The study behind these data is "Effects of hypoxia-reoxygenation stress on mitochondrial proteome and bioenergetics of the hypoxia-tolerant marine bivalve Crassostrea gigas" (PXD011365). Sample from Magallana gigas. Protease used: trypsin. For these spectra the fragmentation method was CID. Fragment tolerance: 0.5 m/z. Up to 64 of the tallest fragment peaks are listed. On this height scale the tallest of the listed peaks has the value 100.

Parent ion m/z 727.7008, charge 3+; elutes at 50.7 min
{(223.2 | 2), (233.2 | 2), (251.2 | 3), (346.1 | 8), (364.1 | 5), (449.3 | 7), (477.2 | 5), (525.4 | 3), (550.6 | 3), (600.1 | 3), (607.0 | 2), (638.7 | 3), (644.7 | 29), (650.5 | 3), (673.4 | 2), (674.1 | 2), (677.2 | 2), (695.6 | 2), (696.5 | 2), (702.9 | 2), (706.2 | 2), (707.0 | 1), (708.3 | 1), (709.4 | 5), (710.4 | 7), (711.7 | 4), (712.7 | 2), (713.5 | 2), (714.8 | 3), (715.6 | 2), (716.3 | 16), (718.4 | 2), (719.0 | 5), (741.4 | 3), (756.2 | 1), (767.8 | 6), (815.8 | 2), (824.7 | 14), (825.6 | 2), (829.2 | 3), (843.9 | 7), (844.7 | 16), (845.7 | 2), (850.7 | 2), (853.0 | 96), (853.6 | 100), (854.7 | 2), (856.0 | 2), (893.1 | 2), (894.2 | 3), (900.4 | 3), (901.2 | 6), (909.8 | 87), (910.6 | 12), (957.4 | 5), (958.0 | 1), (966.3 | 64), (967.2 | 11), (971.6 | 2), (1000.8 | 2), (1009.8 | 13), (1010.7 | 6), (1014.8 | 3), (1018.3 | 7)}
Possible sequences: {"YSLIGNSFTVKDDTDQIHK": 0.99}
Modifications: none; Molecular formula: C96H149N25O33; Precursor mass error: +2.6 ppm; Cleavages seen: 10 of 18; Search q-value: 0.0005
Peak assignments:
- b_2-H2O, 233.2
- b_2, 251.2
- b_3-H2O, 346.1
- b_3, 364.1
- b_4, 477.2
- y_4, 525.4
- y_17(3+), 644.7
- y_11(2+), 650.5
- y_6, 741.4
- y_14(2+), 824.7
- y_15(2+), 853.0
- b_16(2+), 893.1
- y_16(2+), 909.8
- y_17(2+), 966.3
- y_8, 971.6
- y_18(2+), 1009.8